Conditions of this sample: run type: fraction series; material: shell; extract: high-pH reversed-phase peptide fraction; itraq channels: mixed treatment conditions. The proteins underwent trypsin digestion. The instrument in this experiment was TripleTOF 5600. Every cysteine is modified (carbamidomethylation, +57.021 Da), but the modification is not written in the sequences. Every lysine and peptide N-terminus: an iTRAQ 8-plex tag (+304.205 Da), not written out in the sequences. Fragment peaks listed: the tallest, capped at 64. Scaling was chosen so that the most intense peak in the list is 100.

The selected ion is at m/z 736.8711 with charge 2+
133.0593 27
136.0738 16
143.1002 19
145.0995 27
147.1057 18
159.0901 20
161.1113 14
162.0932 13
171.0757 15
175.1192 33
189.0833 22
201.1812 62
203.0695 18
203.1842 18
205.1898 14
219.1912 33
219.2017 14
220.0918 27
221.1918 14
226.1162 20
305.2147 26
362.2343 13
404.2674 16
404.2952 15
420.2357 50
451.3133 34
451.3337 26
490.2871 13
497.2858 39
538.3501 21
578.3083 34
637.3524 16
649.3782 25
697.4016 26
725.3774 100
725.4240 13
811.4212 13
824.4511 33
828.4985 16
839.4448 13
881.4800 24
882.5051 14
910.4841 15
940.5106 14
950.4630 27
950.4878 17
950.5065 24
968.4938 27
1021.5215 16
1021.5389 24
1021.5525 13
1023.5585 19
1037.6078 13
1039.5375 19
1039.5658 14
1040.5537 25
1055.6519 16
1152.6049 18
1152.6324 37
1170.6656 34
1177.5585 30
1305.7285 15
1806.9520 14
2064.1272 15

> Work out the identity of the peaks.
133.06: y_1+ +N; 220.09: y_2+ +S; 420.24: b_1+ +D; 578.31: b_3+ +TG; 725.38: b_4+ +F; 824.45: b_5+ +V; 881.48: b_6+ +G; 968.49: b_7+ +S; 1039.54: b_8+ +A; 1152.63: b_9+ +L; 203.07: y_2-NH3+; 950.49: b_7-H2O+; 1021.52: b_8-H2O+; 305.21: cleaved tag

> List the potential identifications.
DTGFVGSALTSN
Certainty: very high

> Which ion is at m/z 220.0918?
The annotation at m/z 220.0918 is y_2+, which stands for the last 2 residues (SN), charge 1+.

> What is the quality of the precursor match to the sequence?
Expected m/z 736.8803; deviation -12.5 ppm.

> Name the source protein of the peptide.
Methanethiol oxidase (Ahy_B04g069106, A0A444ZBQ0), residues 288 to 299 (shared; other genes: 1).